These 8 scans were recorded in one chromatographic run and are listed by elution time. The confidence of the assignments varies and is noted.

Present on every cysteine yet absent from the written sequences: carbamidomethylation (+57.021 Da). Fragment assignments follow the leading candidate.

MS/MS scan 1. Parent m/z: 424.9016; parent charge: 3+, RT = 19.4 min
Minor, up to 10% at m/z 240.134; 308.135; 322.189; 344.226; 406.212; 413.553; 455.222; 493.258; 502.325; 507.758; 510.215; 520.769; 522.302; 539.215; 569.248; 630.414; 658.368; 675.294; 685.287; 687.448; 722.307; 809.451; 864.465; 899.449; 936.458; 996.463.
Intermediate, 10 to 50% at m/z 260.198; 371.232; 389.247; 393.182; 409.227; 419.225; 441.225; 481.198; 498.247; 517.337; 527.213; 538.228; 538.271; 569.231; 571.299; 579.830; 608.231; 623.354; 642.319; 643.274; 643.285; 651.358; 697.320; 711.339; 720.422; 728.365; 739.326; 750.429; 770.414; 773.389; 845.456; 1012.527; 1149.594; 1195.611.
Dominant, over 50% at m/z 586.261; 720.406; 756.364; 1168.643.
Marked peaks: 260.20 (y2 +LK), 389.25 (y3 +E), 517.34 (y4 +K), 630.41 (y5 +L), 687.45 (y6 +G), 344.23 (y6(2+)), 579.83 (y10(2+)), 586.26 (b5), 643.29 (b6 +G), 756.36 (b7 +L), 371.23 (y3-H2O), 569.23 (b5-NH3), 498.25 (b9-H2O(2+)), 419.23 (parent-NH3(3+))
Assignment: NARQ(deam)DGLKELK (90%); or N(deam)ARQDGLKELK (10%)
These differ only in where the modification sits.
Modified residues: deamidation on Q4
Molecular formula: C53H93N17O19
Precursor error: -0.3 ppm
Share of listed intensity explained: 30%
Backbone bonds with an ion: 6 of 10
Measured neutral mass: 1271.683 Da
Order not fixed by the main ion series: A2-D5, L10-K11

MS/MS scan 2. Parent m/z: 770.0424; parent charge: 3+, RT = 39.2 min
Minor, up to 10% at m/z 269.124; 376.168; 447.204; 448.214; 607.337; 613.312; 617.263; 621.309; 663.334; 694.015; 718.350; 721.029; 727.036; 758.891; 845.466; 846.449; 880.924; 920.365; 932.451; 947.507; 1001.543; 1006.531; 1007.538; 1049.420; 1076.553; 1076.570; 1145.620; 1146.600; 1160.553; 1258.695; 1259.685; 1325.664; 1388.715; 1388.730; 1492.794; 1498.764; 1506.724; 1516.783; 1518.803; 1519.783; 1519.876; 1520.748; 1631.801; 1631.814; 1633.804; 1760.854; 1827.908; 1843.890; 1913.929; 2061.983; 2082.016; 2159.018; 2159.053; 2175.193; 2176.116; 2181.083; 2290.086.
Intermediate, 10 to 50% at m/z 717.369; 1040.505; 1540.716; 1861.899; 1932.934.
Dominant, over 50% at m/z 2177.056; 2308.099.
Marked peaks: 621.31 (y5), 718.35 (y6 +P), 846.45 (y7 +K), 1146.60 (y11), 1259.69 (y12 +I), 1388.72 (y13 +E), 1516.78 (y14 +Q), 758.89 (y14(2+)), 1631.80 (y15 +D), 1760.85 (y16 +E), 880.92 (y16(2+)), 1861.90 (y17 +T), 1932.93 (y18 +A), 1040.51 (y19(2+) +F), 2177.06 (y20 +P), 376.17 (b3 +MPF), 447.20 (b4 +A), 920.37 (b8), 1049.42 (b9 +E), 1498.76 (y14-H2O), 1843.89 (y17-H2O), 2061.98 (y19-H2O), 2159.05 (y20-H2O), 2308.10 (parent)
Assignment: MPFATEDQEIGSGVKPVMQ(deam)SR (90%)
Modified residues: deamidation on Q19
Molecular formula: C98H158N26O34S2
Precursor error: +7.7 ppm
Share of listed intensity explained: 68%
Backbone bonds with an ion: 13 of 20
Measured neutral mass: 2307.105 Da
Order not fixed by the main ion series: G11-V14, V17-R21

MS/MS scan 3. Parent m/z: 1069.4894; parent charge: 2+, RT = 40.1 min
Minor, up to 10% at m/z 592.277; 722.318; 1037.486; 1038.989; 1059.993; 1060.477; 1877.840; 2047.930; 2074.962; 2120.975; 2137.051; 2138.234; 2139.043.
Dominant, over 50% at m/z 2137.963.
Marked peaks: 592.28 (y5), 1877.84 (y16), 1037.49 (parent-CH4SO(2+)), 1060.48 (parent-H2O(2+)), 2137.96 (parent)
Assignment: M(ox)IQVFDGEKGYFDQ(deam)MGQK (30%); or M(ox)IQVFDGEKGYFDQMGQ(deam)K (25%); or none of these (45%)
These differ only in where the modification sits.
Measured neutral mass: 2136.964 Da

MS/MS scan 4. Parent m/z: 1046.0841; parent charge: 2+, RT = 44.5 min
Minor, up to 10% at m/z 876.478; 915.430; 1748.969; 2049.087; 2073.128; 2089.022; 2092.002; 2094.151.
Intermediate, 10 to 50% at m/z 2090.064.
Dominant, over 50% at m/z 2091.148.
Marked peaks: 1748.97 (y16)
Assignment: IIDESQLDTSKVSILTTVK picked at isotope +1 (35%); or IIDESQ(deam)LDTSKVSILTTVK (10%); or none of these (55%)
Either deamidation, or the instrument picked a heavier isotope.
Measured neutral mass: 2090.154 Da (M+1 peak)

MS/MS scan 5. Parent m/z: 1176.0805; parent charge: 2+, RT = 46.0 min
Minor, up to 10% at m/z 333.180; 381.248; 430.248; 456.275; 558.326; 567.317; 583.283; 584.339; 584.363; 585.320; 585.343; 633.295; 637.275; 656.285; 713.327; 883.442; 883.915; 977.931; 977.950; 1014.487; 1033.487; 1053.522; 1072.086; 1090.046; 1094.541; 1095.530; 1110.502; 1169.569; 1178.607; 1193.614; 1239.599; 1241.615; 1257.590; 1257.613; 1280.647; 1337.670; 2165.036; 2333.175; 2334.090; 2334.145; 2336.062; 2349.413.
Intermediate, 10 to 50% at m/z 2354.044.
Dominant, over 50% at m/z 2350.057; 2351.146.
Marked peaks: 333.18 (y3 +DAK), 583.28 (y5 +SY), 1094.54 (y10), 1193.61 (y11 +V), 1280.65 (y12 +S), 1337.67 (y13 +G), 883.92 (y17(2+)), 1033.49 (y20(2+) +LGQ(deam)), 2165.04 (y21 +V), 456.28 (b5), 585.32 (b6 +Q(deam)), 883.44 (b9 +PNS), 1014.49 (b10 +M), 1257.61 (b13 +GSV), 381.25 (b4-H2O), 567.32 (b6-H2O), 1053.52 (b11-H2O), 1239.60 (b13-H2O), 2351.15 (parent)
Assignment: SVVLGQ(deam)PNSMGSVPTLAESYDAK (85%); or none of these (15%)
Modified residues: deamidation on Q6
Molecular formula: C101H163N25O37S
Precursor error: +4.3 ppm
Share of listed intensity explained: 45%
Backbone bonds with an ion: 11 of 22
Measured neutral mass: 2350.146 Da
Order not fixed by the main ion series: S1-V2, L4-G5, P7-S9, P14-E18, S19-Y20, D21-K23

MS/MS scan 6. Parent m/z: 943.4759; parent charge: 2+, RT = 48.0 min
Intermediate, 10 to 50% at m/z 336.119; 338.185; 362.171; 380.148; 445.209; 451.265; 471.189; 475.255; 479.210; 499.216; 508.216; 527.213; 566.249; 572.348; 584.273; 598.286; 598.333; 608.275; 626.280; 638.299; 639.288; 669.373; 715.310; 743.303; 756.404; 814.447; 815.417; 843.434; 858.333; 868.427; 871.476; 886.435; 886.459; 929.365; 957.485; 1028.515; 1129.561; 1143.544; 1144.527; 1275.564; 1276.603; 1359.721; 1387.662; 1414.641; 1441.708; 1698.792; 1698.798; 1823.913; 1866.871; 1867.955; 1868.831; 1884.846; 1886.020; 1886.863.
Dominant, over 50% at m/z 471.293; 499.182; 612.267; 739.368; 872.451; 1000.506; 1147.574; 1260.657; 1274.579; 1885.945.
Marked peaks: 471.29 (y4), 572.35 (y5 +T), 815.42 (y7 +Q(deam)N), 872.45 (y8 +G), 1000.51 (y9 +Q), 1147.57 (y10 +F), 1260.66 (y11 +L), 1359.72 (y12 +V), 380.15 (b3 +TYD), 527.21 (b4 +F), 626.28 (b5 +V), 739.37 (b6 +L), 886.44 (b7 +F), 1129.56 (y10-H2O), 608.28 (b5-H2O), 868.43 (b7-H2O), 499.22 (a4), 598.29 (a5), 1885.95 (parent), 362.17 (int DFV), 475.26 (int DFVL)
Assignment: TYDFVLFQGQ(deam)NTPVQK (50%); or TYDFVLFQGQN(deam)TPVQK (35%); or TYDFVLFQ(deam)GQNTPVQK (5%)
These differ only in where the modification sits.
Measured neutral mass: 1884.937 Da

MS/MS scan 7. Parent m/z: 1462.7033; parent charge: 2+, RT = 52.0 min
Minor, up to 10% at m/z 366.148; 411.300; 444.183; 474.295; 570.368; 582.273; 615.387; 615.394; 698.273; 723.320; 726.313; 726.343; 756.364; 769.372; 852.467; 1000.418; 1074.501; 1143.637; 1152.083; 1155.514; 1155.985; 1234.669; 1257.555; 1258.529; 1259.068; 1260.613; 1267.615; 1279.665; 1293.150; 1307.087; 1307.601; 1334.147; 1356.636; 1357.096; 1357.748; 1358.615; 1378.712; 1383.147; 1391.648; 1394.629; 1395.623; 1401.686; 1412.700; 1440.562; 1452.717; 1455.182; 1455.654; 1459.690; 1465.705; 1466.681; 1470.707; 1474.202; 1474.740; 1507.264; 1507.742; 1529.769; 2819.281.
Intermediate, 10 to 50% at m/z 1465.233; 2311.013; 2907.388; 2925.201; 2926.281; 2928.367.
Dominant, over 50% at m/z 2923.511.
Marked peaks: 582.27 (y4), 726.31 (y6 +GS), 1395.62 (y13), 1155.51 (y22(2+)), 1257.56 (y24(2+) +GF), 1307.09 (y25(2+) +V), 1356.64 (y26(2+) +V), 411.30 (b4), 615.39 (b6 +GF), 1529.77 (b15)
Assignment: LVVVGFPANNFGGQEPGSN(deam)AEIGSFCQK (65%); or none of these (35%)
Measured neutral mass: 2923.392 Da

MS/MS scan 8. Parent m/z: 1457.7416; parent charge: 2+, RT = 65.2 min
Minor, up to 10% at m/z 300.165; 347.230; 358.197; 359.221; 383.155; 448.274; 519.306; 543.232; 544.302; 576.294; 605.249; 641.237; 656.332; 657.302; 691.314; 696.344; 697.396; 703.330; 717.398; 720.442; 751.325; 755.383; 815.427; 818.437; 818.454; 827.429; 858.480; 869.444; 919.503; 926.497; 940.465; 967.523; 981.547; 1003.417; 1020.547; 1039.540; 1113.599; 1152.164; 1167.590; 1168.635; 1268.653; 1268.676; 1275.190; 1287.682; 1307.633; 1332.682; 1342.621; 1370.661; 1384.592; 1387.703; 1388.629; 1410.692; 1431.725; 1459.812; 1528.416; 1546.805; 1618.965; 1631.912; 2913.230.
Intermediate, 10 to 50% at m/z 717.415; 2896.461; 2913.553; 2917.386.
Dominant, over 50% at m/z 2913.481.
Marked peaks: 347.23 (y3 +SLK), 448.27 (y4 +T), 519.31 (y5 +A), 717.42 (y7 +PT), 818.45 (y8 +T), 919.50 (y9 +T), 1020.55 (y10 +T), 1268.68 (y12 +TF), 543.23 (b5), 656.33 (b6 +I), 755.38 (b7 +V), 869.44 (b8 +N), 940.47 (b9 +A), 1039.54 (b10 +V)
Assignment: LDDAQIVNAVENSYLTFTTTPTATSLK picked at isotope +1 (65%); or LDDAQIVNAVEN(deam)SYLTFTTTPTATSLK (20%); or none of these (15%)
Either deamidation, or the instrument picked a heavier isotope.
Measured neutral mass: 2913.469 Da (M+1 peak)

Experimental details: Source species: Chryseobacterium nematophagum. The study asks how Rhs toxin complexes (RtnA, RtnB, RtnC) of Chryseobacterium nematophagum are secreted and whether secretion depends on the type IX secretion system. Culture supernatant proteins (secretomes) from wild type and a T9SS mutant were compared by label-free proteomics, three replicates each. Experimental condition: material: culture supernatant (secreted proteins); time: overnight culture; extract: TCA precipitation. The digest was prepared with trypsin. Acquisition was done on timsTOF HT.